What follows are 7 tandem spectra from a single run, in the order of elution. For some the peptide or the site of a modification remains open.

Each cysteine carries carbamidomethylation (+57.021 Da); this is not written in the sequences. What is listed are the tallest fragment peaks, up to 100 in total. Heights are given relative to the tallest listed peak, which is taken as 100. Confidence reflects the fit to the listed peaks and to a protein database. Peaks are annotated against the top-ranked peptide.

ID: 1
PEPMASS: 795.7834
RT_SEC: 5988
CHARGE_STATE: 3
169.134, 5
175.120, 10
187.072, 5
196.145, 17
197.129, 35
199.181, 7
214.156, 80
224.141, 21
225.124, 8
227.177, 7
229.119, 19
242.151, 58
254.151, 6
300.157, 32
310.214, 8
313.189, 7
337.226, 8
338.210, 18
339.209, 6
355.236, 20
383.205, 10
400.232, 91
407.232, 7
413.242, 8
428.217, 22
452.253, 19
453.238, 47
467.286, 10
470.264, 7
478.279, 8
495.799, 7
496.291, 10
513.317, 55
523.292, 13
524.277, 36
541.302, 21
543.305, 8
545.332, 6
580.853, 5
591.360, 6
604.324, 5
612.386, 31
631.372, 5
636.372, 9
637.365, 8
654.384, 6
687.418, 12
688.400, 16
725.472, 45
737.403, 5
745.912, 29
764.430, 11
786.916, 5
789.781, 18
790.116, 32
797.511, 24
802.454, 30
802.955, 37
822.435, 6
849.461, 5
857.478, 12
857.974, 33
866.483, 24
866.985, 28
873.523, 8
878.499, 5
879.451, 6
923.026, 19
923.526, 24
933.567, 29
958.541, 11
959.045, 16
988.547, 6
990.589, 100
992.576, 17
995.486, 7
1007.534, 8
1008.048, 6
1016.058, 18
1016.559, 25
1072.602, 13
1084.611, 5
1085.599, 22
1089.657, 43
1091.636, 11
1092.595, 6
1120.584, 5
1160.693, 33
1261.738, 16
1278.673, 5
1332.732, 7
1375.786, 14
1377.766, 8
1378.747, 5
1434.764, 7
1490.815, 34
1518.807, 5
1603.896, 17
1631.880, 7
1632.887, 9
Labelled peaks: 175.120 y(1), 187.072 internal N(+0.98)A, 199.181 internal LI-CO, 214.156 a(2), 224.141 b(2)-H2O, 225.124 b(2)-NH3, 227.177 internal LI, 229.119 internal IN(+0.98), 242.151 b(2), 300.157 internal IN(+0.98)A, 310.214 internal VLP, 313.189 internal ALQ, 337.226 b(3)-H2O, 338.210 b(3)-NH3, 355.236 b(3), 383.205 y(4)-NH3, 400.232 y(4), 413.242 internal LIN(+0.98)A, 428.217 internal N(+0.98)ALQ, 452.253 b(4)-H2O, 453.238 b(4)-NH3, 467.286 y(9)²⁺, 470.264 b(4), 495.799 y(10)²⁺, 496.291 y(5)-NH3, 513.317 y(5), 523.292 b(5)-H2O, 524.277 b(5)-NH3, 541.302 b(5), 545.332 y(11)²⁺, 580.853 y(12)²⁺, 612.386 y(6), 631.372 y(13)²⁺, 636.372 b(6)-H2O, 637.365 b(6)-NH3, 654.384 b(6), 688.400 y(14)²⁺, 725.472 y(7), 737.403 y(15)-NH3²⁺, 745.912 y(15)²⁺, 764.430 b(7)-H2O, 786.916 b(15)-NH3²⁺, 789.781 precursor-H2O³⁺, 790.116 precursor-NH3³⁺, 802.454 y(16)²⁺, 802.955 y(16)²⁺ 13C, 857.478 y(17)-H2O²⁺, 857.974 y(17)-NH3²⁺, 866.483 y(17)²⁺, 866.985 y(17)²⁺ 13C, 878.499 b(8)-NH3, 923.026 y(18)²⁺, 923.526 y(18)²⁺ 13C, 933.567 y(9), 958.541 y(19)²⁺, 959.045 y(19)²⁺ 13C, 990.589 y(10), 1016.058 y(20)²⁺, 1016.559 y(20)²⁺ 13C, 1072.602 y(21)²⁺, 1089.657 y(11), 1160.693 y(12), 1261.738 y(13), 1278.673 b(12)-H2O, 1375.786 y(14), 1434.764 b(14)-H2O, 1490.815 y(15), 1603.896 y(16)
Likeliest peptide: QLIN(+0.98)ALQIN(+0.98)NTAVGHALVLPAGR [near certain]
Elemental formula: C105H177N31O32; Mass error: +4.5 ppm; Order not shown by the fragments: Q1-L2, H15-A16, P20-G22

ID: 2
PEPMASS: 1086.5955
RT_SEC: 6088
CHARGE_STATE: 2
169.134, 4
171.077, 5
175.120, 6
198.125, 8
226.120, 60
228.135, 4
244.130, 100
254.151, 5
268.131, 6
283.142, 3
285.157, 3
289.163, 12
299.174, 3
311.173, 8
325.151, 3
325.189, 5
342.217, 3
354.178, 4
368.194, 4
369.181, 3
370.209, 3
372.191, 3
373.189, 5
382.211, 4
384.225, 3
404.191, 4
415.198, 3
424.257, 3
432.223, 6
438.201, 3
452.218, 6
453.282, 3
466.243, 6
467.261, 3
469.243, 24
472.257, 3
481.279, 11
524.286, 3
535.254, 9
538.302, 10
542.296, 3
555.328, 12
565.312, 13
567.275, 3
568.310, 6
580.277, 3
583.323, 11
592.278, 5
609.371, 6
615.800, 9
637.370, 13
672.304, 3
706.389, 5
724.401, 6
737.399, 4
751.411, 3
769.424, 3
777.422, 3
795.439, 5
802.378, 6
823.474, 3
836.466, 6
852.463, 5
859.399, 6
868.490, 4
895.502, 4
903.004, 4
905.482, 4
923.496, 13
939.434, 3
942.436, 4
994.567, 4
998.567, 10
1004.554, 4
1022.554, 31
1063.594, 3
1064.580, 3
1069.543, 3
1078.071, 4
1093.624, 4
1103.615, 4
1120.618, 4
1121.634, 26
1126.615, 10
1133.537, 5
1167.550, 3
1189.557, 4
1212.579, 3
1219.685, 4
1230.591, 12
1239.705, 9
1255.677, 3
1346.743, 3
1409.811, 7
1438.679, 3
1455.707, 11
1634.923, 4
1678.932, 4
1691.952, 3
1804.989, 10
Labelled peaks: 226.120 y(3)-H2O, 228.135 internal GLG, 244.130 y(3), 254.151 internal GVP, 283.142 internal QPG, 285.157 internal GLGG, 299.174 internal GAGL, 311.173 internal GGVP, 325.189 internal VPQ, 342.217 a(5), 354.178 y(4)-H2O, 368.194 internal PGVGG, 370.209 b(5), 372.191 y(4), 424.257 internal VVPQ, 452.218 y(5)-NH3, 466.243 b(7)-H2O, 469.243 y(5), 481.279 internal PGVGGL, 555.328 a(8), 565.312 b(8)-H2O, 568.310 y(6), 583.323 b(8), 737.399 b(10), 795.439 y(9), 836.466 b(11), 1063.594 b(14), 1120.618 b(15), 1219.685 b(16)
Likeliest peptide: AGAGLGGVPGVGGLGVSAGAVVPQPGA [very likely]
Elemental formula: C95H158N28O30; Mass error: +3.0 ppm; Order not shown by the fragments: A1-L5, G6-V8, P9-G10, G12-L14, S17-A18, G19-V21, P25-A27

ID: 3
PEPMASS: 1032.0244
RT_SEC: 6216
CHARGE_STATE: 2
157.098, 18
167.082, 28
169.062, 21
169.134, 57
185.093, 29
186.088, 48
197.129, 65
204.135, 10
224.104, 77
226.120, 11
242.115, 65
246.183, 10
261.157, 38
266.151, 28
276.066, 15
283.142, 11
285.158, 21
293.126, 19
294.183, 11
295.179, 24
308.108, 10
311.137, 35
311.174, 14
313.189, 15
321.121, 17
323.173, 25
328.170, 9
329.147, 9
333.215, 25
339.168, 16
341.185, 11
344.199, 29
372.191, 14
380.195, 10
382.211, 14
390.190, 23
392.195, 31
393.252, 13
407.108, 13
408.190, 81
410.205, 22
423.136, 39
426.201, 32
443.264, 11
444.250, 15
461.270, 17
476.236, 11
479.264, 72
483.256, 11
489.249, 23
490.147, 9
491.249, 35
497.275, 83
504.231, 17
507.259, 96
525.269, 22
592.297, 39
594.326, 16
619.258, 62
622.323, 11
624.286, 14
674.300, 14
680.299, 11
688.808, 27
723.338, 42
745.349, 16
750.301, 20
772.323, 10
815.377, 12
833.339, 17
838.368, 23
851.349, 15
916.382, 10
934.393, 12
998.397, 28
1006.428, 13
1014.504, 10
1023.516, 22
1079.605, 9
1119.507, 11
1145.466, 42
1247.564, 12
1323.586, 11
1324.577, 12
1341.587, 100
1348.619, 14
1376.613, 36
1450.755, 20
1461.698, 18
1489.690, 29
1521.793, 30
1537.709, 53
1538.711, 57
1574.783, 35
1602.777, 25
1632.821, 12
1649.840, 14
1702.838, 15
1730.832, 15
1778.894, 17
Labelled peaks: 169.062 b(2)-NH3, 186.088 b(2), 246.183 y(2), 285.158 b(3), 333.215 y(3), 443.264 y(4)-H2O, 444.250 y(4)-NH3, 461.270 y(4), 838.368 b(8)-NH3, 1006.428 b(9), 1023.516 precursor-NH3²⁺, 1119.507 b(10), 1247.564 b(11), 1348.619 a(12), 1376.613 b(12), 1450.755 y(12), 1461.698 a(13), 1489.690 b(13), 1521.793 y(13), 1574.783 a(14), 1602.777 b(14), 1632.821 y(14)-NH3, 1649.840 y(14), 1702.838 a(15), 1730.832 b(15), 1778.894 y(15)
Likeliest peptide: GQVEQANQELQELIQSVK with a sodium ion in place of a proton (+21.982 Da); the site is not settled [very likely]

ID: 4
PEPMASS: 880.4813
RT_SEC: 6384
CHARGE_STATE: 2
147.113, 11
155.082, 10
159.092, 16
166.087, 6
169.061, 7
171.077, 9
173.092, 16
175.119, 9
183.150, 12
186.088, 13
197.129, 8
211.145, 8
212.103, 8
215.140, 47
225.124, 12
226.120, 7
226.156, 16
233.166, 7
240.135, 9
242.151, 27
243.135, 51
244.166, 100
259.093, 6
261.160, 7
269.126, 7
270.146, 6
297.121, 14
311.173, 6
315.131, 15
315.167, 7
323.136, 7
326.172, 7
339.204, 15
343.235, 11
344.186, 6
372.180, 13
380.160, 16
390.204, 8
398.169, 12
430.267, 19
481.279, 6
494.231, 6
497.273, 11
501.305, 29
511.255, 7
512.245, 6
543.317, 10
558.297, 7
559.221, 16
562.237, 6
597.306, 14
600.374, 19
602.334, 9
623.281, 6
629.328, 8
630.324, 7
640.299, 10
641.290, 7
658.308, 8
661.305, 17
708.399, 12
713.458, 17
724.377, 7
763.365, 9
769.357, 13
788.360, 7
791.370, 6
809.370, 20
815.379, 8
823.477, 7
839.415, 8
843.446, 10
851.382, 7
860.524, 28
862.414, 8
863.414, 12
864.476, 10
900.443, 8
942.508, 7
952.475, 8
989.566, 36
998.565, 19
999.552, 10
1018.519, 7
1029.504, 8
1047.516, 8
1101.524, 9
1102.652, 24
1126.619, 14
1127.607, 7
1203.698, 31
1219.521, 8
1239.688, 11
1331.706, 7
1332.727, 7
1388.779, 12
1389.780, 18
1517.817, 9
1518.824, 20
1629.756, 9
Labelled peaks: 147.113 y(1), 186.088 internal GQ, 197.129 internal VP, 215.140 a(2), 225.124 b(2)-H2O, 226.156 y(2)-H2O, 233.166 internal FL-CO, 243.135 b(2), 244.166 y(2), 259.093 internal Q(+0.98)E, 261.160 internal FL, 297.121 internal EGQ-H2O, 315.131 internal EGQ, 343.235 y(3), 344.186 a(3), 372.180 b(3), 390.204 internal LEF, 430.267 y(4), 501.305 y(5), 543.317 y(10)-NH3²⁺, 600.374 y(6), 640.299 b(6)-H2O, 658.308 b(6), 713.458 y(7), 860.524 y(8), 900.443 b(8), 989.566 y(9), 1029.504 b(9)-H2O, 1047.516 b(9), 1102.652 y(10), 1203.698 y(11), 1388.779 y(13), 1389.780 y(13) 13C, 1517.817 y(14)
Likeliest peptide: LQ(+0.98)EGQTLEFLVASVPK [very likely]
Elemental formula: C80H130N18O26; Mass error: +4.4 ppm; Order not shown by the fragments: L1-Q2, G4-Q5

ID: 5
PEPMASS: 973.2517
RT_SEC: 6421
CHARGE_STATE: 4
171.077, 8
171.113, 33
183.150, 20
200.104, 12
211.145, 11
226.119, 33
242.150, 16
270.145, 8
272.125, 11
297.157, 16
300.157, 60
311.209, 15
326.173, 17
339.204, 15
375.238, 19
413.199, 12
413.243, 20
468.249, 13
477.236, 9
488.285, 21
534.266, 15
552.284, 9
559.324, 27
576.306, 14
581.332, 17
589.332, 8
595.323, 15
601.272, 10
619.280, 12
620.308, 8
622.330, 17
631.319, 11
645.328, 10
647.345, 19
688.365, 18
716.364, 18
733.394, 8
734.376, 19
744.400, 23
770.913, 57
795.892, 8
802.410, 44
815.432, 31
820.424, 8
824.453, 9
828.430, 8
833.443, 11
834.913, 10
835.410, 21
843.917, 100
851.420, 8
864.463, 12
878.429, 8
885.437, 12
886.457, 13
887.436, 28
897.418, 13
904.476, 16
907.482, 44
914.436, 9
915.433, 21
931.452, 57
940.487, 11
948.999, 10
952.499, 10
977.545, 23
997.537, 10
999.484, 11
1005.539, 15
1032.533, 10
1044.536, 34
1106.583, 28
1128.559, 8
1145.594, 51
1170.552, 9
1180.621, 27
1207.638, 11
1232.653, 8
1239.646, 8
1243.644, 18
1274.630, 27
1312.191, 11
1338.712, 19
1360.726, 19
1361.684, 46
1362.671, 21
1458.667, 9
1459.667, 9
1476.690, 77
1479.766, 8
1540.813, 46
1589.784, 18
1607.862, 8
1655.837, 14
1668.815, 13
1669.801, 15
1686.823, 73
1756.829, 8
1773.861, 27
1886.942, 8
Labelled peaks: 272.125 b(3), 297.157 internal PAQ, 326.173 internal IDP, 375.238 y(3), 488.285 internal FQLV, 552.284 internal PAQPGT, 589.332 y(5), 601.272 b(6)-H2O, 619.280 b(6), 622.330 y(10)²⁺, 770.913 y(13)²⁺, 828.430 y(14)²⁺, 887.436 a(9), 897.418 b(9)-H2O, 907.482 y(24)³⁺, 915.433 b(9), 940.487 y(16)-NH3²⁺, 948.999 y(16)²⁺, 977.545 y(8), 1005.539 y(17)²⁺, 1106.583 y(9), 1170.552 b(12), 1243.644 y(10), 1312.191 y(23)²⁺, 1338.712 y(11)-H2O, 1360.726 y(24)²⁺, 1479.766 y(27)-NH3²⁺, 1540.813 y(13), 1655.837 y(14)
Likeliest peptide: GVN(+0.98)VTM(+15.99)PAQPGTPPLSSTQLQIDPSLHEFQLVDLSR [very likely]
Elemental formula: C170H273N45O57S; Mass error: +5.4 ppm; Order not shown by the fragments: G1-N3, V4-M6, P7-Q9, P10-T12, P14-Q19, Q21-I22, P24-L26, F29-L31, V32-D33, L34-R36

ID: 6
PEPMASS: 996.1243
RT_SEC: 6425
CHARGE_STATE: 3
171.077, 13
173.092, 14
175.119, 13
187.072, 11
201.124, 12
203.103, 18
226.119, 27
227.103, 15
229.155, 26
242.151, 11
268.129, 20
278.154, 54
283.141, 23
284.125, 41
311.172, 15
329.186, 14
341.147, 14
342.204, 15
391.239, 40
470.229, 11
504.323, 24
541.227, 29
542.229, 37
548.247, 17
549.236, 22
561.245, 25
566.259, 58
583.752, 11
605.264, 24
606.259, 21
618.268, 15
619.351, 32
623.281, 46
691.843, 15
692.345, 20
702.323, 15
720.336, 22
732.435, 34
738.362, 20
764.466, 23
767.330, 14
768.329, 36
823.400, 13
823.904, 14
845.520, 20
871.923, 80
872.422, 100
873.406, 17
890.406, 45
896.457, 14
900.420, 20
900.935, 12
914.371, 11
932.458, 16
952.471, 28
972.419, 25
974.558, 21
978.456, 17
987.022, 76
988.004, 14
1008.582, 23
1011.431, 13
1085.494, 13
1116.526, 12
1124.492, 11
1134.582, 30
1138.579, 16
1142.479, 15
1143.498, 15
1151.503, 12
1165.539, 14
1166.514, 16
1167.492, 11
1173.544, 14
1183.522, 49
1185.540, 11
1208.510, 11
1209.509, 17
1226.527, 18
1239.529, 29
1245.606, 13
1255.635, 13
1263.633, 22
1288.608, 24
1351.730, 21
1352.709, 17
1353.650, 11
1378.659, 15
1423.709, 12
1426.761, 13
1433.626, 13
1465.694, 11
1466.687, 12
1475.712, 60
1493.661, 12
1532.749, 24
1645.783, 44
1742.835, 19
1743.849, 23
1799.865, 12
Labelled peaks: no assignments
Likeliest peptide: no reliable match

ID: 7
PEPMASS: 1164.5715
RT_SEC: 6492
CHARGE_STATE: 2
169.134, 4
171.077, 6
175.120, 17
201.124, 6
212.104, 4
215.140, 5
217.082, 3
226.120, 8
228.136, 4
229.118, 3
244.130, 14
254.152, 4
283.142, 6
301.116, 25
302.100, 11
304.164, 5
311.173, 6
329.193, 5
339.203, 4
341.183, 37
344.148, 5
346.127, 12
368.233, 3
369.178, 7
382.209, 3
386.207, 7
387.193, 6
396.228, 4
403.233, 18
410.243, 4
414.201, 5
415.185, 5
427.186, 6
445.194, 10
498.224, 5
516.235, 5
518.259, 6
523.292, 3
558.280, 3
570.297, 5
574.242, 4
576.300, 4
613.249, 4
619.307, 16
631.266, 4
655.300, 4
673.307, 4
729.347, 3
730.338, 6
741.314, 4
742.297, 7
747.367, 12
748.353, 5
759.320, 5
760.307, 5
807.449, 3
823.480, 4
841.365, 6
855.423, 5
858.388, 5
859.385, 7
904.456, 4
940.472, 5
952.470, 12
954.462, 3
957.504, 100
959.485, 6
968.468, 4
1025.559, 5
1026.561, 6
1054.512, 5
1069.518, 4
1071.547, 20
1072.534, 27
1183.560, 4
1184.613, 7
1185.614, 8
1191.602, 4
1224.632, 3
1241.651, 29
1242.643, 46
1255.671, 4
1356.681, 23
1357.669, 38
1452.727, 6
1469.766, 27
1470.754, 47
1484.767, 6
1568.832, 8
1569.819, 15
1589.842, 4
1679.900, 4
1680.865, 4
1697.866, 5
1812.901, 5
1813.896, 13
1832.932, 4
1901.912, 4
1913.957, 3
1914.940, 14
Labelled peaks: 175.120 y(1), 201.124 internal DI-CO, 215.140 internal IT, 217.082 internal TD, 229.118 internal DI, 301.116 b(3), 304.164 y(2), 339.203 internal PIQ, 344.148 internal DEV, 346.127 internal TDE, 386.207 y(3)-NH3, 403.233 y(3), 414.201 b(4), 445.194 internal DITD, 498.224 b(5)-NH3, 518.259 y(4), 613.249 b(6)-NH3, 619.307 y(5), 730.338 y(6)-NH3, 741.314 b(7)-H2O, 742.297 b(7)-NH3, 747.367 y(6), 759.320 b(7), 841.365 b(8)-NH3, 858.388 b(8), 940.472 y(8)-NH3, 957.504 y(8), 1054.512 y(9)-H2O, 1072.534 y(9), 1185.614 y(10), 1224.632 y(11)-H2O, 1242.643 y(11), 1357.669 y(12), 1470.754 y(13), 1569.819 y(14), 1680.865 y(15)-H2O, 1813.896 y(16), 1914.940 y(17)
Likeliest peptide: ANDITDEVLDGLN(+0.98)PIQTDVER [toss-up] or AN(+0.98)DITDEVLDGLNPIQTDVER [long shot]
The fragments leave the site open.

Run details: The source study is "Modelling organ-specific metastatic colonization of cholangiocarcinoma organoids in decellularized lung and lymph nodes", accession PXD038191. The sample material stems from Homo sapiens. The sample: material: decellularized lung tissue. For digestion, trypsin was used. Fragment spectra were generated by HCD and measured on Orbitrap Fusion Lumos.